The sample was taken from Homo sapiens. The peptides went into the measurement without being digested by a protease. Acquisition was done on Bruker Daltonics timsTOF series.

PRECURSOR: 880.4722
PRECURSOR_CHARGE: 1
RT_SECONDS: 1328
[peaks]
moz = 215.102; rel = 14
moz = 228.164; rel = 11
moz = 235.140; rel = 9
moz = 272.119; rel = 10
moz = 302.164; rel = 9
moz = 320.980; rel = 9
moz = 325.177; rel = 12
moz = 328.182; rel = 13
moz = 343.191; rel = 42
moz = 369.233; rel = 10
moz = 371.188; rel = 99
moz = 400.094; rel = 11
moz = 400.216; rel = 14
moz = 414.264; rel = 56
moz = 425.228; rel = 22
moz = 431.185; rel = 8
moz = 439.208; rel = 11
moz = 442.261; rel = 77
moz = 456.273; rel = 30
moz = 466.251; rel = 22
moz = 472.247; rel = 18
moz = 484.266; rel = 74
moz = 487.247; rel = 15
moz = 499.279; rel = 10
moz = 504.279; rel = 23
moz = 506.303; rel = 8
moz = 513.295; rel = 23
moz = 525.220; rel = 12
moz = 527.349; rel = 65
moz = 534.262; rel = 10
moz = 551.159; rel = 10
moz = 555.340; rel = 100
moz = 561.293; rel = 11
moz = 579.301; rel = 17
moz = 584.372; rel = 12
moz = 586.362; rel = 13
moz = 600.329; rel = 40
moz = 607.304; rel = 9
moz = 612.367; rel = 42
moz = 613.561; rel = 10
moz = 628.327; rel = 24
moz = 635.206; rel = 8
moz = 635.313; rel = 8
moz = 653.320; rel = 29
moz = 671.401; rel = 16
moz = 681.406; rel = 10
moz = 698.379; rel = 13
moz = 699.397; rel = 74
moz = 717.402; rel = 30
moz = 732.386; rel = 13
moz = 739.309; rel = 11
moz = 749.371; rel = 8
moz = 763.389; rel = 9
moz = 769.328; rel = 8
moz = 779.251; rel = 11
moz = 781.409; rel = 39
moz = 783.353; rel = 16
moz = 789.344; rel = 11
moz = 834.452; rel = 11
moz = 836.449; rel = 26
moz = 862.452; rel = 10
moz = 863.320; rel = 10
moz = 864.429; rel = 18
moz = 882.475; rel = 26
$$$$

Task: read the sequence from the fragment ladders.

The precursor's neutral mass is 879.465 Da, given m/z 880.4722 and charge 1+.

y fragments, read from the C-terminus, starting with one water and one proton (19.018):
y 439.208: +420.190 = a stretch that the mass alone does not identify
y 653.320: +214.112 = a gap, perhaps D + V, or L/I + T
y 781.409: +128.089 = K
The whole peptide (MH+) lies 99.06 above the last y ion, matching V

The b series is read from the N-terminus and starts from a proton (1.007):
b2 228.164: +227.157 = a gap, perhaps A + R, or K + V
b3 343.191: +115.027 = D
b4 442.261: +99.070 = V
b5 555.340: +113.079 = L/I
b6 612.367: +57.027 = G
b7 699.397: +87.030 = S
Last b ion to MH+ minus water: 163.06 = Y

Answer: the peptide is VKDVIGSY, with calculated mass 879.470 Da. The mass differences alone cannot distinguish L from I.

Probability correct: 99%
Annotated peaks: b5+ at 555.340 | b4+ at 442.261 | b7+ at 699.397 | a5+ at 527.349 | a4+ at 414.264 | b3+ at 343.191 | b6+ at 612.367 | y7+ at 781.409 | int. KDVI at 456.273 | y6+ at 653.320 | b4-NH3+ at 425.228 | a7+ at 671.401 | int. DVI at 328.182 | a6+ at 584.372 | b2+ at 228.164 | y4+ at 439.208 | parent-H2O+ at 862.452 | b7-H2O+ at 681.406 | y7-H2O+ at 763.389 | y6-H2O+ at 635.313